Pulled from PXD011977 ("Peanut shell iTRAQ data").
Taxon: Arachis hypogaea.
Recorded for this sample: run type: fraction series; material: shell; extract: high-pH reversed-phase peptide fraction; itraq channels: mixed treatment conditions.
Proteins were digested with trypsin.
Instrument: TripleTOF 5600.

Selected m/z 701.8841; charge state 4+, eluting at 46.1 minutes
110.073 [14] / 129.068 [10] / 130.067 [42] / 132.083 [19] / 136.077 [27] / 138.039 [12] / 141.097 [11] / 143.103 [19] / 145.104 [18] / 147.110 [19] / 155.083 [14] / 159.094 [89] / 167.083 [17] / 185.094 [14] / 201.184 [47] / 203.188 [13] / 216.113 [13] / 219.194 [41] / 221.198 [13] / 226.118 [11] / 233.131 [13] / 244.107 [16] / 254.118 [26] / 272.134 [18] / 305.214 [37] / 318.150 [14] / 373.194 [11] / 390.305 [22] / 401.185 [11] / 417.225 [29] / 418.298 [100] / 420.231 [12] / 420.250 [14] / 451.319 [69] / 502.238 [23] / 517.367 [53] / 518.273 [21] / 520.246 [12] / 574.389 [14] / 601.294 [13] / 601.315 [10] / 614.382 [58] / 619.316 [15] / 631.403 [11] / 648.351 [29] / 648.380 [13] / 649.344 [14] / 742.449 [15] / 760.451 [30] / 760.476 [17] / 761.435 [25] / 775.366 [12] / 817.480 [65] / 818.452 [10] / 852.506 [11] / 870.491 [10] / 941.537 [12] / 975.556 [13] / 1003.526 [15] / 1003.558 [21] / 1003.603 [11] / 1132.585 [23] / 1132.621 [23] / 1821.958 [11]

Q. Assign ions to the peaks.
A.
  451.319 y1
  614.382 y2
  742.449 y3
  870.491 y4
  941.537 y5
  418.298 b1
  517.367 b2
  574.389 b3
  631.403 b4
  760.451 b5
  817.480 b6
  1003.558 b7
  1132.585 b8
  390.305 a1
  975.556 a7
  167.083 int. PS-18
  185.094 int. PS
  216.113 int. GW-28
  244.107 int. GW
  136.077 imm(Y)
  159.094 imm(W)
  305.214 cleaved tag

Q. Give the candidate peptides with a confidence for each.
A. [iTRAQ8plex]-IVGGEGWEPSSFTVLAQQYK[iTRAQ8plex] 0.99

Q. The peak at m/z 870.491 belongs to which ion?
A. m/z 870.491 is due to y4, that is, the last 4 residues (QQYK), charge 1+.

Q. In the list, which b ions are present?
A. b1, b2, b3, b4, b5, b6, b7 and b8.

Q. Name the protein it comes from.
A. glycerol-3-phosphate dehydrogenase (Ahy_B09g098883, A0A444XT88), residues 610 to 629 (shared; other genes: 1).